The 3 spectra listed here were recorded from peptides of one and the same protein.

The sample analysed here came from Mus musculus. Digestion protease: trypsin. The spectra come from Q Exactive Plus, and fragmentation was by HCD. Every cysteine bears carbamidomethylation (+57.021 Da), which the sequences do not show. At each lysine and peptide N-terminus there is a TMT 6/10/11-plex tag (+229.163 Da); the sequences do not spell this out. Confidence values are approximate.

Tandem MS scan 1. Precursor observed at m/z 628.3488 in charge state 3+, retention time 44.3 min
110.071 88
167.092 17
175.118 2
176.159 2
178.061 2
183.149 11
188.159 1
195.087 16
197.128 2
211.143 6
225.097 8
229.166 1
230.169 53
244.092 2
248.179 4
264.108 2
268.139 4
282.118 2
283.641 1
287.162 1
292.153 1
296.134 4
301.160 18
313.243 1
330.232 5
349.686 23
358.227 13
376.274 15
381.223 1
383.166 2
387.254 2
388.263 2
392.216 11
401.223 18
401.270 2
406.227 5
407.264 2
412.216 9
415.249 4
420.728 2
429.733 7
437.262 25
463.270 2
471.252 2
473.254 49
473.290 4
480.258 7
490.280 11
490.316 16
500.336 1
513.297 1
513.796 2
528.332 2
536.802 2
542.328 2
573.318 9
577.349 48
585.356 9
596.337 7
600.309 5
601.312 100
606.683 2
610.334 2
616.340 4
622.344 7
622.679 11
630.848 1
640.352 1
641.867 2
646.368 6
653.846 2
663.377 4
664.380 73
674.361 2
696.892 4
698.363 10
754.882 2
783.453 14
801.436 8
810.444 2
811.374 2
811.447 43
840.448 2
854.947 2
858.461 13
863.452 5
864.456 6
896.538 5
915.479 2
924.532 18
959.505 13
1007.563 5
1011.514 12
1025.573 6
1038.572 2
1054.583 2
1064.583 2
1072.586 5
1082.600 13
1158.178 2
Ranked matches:
#1 QDQPLLTGHSSNK 99%
Fragment annotation:
  110.071 immonium H
  167.092 GH-CO internal
  183.149 PL-CO internal
  195.087 GH internal
  211.143 PL internal
  225.097 HS internal
  230.169 tag ion
  244.092 DQ internal
  264.108 GHS-H2O internal
  282.118 GHS internal
  296.134 TGH internal
  330.232 a1
  358.227 b1
  376.274 y1
  383.166 TGHS internal
  392.216 y5-H2O^2
  401.223 y5^2
  420.728 y6-H2O^2
  429.733 y6^2
  471.252 y7-H2O^2
  473.254 b2
  473.290 y2-NH3
  480.258 y7^2
  490.316 y2
  536.802 y8^2
  573.318 a3
  577.349 y3
  601.312 b3
  610.334 b9^2
  622.344 parent-H2O^3
  622.679 parent-NH3^3
  641.867 y10^2
  646.368 y4-H2O
  653.846 b10^2
  664.380 y4
  696.892 y11-H2O^2
  698.363 b4
  783.453 a5
  801.436 y5
  811.447 b5
  840.448 y6-H2O
  858.461 y6
  896.538 a6
  924.532 b6
  959.505 y7
  1007.563 b7-H2O
  1025.573 b7
  1054.583 y8-H2O
  1064.583 b8-H2O
  1072.586 y8
  1082.600 b8

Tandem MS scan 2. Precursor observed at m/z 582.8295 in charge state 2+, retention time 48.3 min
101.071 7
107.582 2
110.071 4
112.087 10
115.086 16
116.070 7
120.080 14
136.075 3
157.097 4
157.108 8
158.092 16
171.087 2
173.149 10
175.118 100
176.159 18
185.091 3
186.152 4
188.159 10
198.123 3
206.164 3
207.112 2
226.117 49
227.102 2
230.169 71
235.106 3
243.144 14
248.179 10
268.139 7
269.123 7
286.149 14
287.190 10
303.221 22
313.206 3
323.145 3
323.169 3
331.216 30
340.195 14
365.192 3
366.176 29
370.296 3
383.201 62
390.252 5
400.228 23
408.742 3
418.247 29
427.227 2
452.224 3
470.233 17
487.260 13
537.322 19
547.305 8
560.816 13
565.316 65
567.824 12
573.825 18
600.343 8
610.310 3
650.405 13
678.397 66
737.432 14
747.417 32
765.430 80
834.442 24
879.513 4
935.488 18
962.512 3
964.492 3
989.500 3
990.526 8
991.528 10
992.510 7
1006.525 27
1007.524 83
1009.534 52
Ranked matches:
#1 TSFLSPQR 99%
Fragment annotation:
  101.071 immonium Q
  112.087 immonium R-NH3
  120.080 immonium F
  157.097 SP-CO internal
  157.108 y1-H2O
  158.092 y1-NH3
  175.118 y1
  185.091 SP internal
  198.123 PQ-CO internal
  207.112 SF-CO internal
  226.117 PQ internal
  230.169 tag ion
  235.106 SF internal
  286.149 y2-NH3
  303.221 a1
  331.216 b1
  383.201 y3-NH3
  390.252 a2
  400.228 y3
  418.247 b2
  470.233 y4-NH3
  487.260 y4
  537.322 a3
  547.305 b3-H2O
  565.316 b3
  573.825 parent-H2O^2
  600.343 y5
  650.405 a4
  678.397 b4
  737.432 a5
  747.417 y6
  765.430 b5
  834.442 y7

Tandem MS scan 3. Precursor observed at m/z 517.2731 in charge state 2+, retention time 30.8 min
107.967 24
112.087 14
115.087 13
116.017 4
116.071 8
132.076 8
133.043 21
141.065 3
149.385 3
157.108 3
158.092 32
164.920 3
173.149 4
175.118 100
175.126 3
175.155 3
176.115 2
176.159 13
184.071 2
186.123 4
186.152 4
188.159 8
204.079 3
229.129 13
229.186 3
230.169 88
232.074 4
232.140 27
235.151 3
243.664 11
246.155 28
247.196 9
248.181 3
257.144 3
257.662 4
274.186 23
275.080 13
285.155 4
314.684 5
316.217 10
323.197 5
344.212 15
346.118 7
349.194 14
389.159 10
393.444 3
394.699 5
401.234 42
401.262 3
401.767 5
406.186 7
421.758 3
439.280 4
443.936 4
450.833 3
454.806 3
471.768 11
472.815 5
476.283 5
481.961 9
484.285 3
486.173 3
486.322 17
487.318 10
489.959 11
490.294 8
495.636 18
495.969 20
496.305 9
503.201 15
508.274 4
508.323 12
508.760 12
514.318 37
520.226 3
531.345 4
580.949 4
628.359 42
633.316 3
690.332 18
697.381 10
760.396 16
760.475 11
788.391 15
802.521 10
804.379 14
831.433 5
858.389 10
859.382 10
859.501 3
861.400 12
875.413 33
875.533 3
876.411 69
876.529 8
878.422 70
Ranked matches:
#1 NGINCAR 99%
Fragment annotation:
  112.087 immonium R-NH3
  133.043 immonium C(cam)
  157.108 y1-H2O
  158.092 y1-NH3
  175.118 y1
  229.129 y2-NH3
  230.169 tag ion
  246.155 y2
  285.155 GIN internal
  316.217 a1
  344.212 b1
  346.118 NCA internal
  389.159 y3-NH3
  401.234 b2
  406.186 y3
  486.322 a3
  496.305 b3-H2O
  503.201 y4-NH3
  508.760 parent-NH3^2
  514.318 b3
  520.226 y4
  628.359 b4
  633.316 y5
  690.332 y6
  760.396 a5
  788.391 b5

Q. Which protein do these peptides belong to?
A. GRB2-associated-binding protein 3 (Gab3, Q8BSM5).

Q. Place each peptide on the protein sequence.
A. QDQPLLTGHSSNK (322-334), TSFLSPQR (476-483), NGINCAR (484-490).

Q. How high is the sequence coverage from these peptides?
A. 5%, that is 28 of 595 residues.